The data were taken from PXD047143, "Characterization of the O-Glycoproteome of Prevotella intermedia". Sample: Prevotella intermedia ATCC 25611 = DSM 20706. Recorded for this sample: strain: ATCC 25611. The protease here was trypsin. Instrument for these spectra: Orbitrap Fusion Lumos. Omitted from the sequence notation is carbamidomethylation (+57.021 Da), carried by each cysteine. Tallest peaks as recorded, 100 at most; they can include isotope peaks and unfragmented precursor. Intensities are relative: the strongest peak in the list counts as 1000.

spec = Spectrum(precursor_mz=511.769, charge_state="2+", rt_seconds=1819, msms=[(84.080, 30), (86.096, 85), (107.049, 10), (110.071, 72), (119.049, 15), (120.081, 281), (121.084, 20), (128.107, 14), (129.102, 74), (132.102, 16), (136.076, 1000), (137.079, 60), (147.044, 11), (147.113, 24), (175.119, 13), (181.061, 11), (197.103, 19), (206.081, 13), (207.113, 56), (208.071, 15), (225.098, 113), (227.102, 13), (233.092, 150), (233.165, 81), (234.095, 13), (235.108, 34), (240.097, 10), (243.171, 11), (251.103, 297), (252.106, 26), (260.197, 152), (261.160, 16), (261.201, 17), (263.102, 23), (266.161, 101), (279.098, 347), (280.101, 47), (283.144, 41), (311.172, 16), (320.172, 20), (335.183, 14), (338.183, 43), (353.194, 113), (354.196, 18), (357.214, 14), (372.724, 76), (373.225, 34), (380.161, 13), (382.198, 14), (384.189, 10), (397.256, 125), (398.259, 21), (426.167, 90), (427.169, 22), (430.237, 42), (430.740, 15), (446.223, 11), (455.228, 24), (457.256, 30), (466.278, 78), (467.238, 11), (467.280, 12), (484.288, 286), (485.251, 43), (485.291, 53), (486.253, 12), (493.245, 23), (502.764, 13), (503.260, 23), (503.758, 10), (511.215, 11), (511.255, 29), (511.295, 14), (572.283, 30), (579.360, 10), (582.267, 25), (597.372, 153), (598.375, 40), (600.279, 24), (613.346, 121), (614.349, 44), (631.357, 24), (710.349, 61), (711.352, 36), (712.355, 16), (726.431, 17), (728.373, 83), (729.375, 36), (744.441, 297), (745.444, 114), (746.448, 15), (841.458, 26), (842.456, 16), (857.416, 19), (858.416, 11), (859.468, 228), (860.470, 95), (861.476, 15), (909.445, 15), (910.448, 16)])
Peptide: YDFISHKL [0.99]
Modifications: none; Elemental formula: C49H71N11O13; Explained intensity: 80%; Order not shown by the fragments: none
Interpreted peaks: [(136.08, "immonium Y"), (279.10, "b2"), (744.44, "y6"), (251.10, "a2"), (484.29, "y4"), (120.08, "immonium F"), (859.47, "y7"), (597.37, "y5"), (260.20, "y2"), (397.26, "y3"), (745.44, "y6 M+1"), (225.10, "SH internal"), (353.19, "SHK internal"), (266.16, "HK internal"), (860.47, "y7 M+1"), (426.17, "b3"), (86.10, "immonium L/I"), (233.17, "FI-CO internal"), (466.28, "y4-H2O"), (372.72, "y6++"), (110.07, "immonium H"), (137.08, "immonium Y M+1"), (485.29, "y4 M+1"), (280.10, "b2 M+1"), (485.25, "FISH internal"), (338.18, "ISH internal"), (430.24, "y7++"), (598.38, "y5 M+1"), (373.23, "y6++ M+1"), (235.11, "DF-CO internal"), (84.08, "immonium K-NH3"), (252.11, "a2 M+1"), (841.46, "y7-H2O"), (503.26, "precursor-NH3++"), (263.10, "DF internal"), (427.17, "b3 M+1"), (398.26, "y3 M+1"), (320.17, "ISH-H2O internal"), (121.08, "immonium F M+1"), (197.10, "SH-CO internal"), (354.20, "SHK internal M+1"), (261.20, "y2 M+1"), (726.43, "y6-H2O"), (842.46, "y7-H2O M+1"), (132.10, "y1"), (261.16, "FI internal"), (746.45, "y6 M+2"), (430.74, "y7++ M+1"), (861.48, "y7 M+2"), (335.18, "SHK-H2O internal"), (502.76, "precursor-H2O++"), (486.25, "FISH internal M+1"), (467.28, "y4-H2O M+1"), (243.17, "y2-NH3"), (446.22, "b7++"), (503.76, "precursor-NH3++ M+1"), (579.36, "y5-H2O")]